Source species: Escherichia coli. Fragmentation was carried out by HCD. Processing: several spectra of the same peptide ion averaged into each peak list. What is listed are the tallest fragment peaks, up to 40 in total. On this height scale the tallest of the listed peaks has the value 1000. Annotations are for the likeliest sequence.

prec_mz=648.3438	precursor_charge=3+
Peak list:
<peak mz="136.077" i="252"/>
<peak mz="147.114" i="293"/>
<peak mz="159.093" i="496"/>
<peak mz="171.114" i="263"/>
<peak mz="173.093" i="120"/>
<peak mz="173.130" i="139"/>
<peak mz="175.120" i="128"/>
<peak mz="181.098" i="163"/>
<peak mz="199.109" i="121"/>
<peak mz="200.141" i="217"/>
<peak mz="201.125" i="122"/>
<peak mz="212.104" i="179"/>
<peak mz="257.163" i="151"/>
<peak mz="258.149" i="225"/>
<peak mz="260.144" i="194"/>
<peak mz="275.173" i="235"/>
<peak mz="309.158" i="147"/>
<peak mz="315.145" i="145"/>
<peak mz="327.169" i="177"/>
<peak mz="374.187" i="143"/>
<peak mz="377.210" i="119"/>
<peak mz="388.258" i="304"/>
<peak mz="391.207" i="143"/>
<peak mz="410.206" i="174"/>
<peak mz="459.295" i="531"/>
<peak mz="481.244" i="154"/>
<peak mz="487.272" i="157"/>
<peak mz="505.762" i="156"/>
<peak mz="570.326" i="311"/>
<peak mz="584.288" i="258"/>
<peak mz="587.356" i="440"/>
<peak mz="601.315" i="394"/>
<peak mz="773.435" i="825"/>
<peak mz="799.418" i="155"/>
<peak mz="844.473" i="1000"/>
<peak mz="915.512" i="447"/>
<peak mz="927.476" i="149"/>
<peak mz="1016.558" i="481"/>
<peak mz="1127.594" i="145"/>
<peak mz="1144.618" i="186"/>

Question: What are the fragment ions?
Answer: y1 = 147.114; imm. W = 159.093; internal PT-CO = 171.114; internal TA = 173.093; internal PT-H2O = 181.098; internal PT = 199.109; internal NP = 212.104; y2-H2O = 257.163; y2-NH3 = 258.149; b2 = 260.144; y2 = 275.173; internal PTQ-H2O = 309.158; internal WQ = 315.145; internal PTQ = 327.169; b3 = 374.187; y3 = 388.258; b7-H2O++ = 391.207; y4 = 459.295; b4 = 487.272; b9-H2O++ = 505.762; y5-NH3 = 570.326; b5-NH3 = 584.288; y5 = 587.356; b5 = 601.315; y6 = 773.435; b7 = 799.418; y7 = 844.473; y8 = 915.512; b8 = 927.476; y9 = 1016.558; y10-NH3 = 1127.594; y10 = 1144.618

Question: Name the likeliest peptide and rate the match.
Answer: MKNINPTQTAAWQALQK (0.99)

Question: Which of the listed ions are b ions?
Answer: b2, b3, b4, b5, b7 and b8.

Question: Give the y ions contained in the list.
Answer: y1, y2, y3, y4, y5, y6, y7, y8, y9 and y10.

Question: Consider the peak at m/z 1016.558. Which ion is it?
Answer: It is y9 at m/z 1016.558: the last 9 residues (TAAWQALQK), charge 1+.

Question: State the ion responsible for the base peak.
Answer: That peak, m/z 844.473, is y7: the last 7 residues (AWQALQK), charge 1+.